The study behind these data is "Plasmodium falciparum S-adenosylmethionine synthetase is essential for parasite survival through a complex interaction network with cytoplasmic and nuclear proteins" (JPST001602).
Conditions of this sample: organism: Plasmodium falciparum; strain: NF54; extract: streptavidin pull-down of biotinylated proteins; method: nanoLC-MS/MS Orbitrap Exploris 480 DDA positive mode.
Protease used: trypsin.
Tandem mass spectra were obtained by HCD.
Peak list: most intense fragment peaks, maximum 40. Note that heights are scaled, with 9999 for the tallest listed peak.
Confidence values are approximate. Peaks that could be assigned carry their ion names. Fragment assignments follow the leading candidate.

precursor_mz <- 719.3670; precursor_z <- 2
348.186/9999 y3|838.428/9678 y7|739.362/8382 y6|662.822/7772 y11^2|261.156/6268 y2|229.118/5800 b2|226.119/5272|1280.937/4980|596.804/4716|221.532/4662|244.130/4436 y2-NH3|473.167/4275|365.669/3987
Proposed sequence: IDENKVEYVSNK (confident)
Calculated mass: 1436.7147 Da | Matched intensity: 65% | Bonds covered: 6 of 11 | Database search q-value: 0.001 | Stretches of unproven order: E3-K5, E7-V9, N11-K12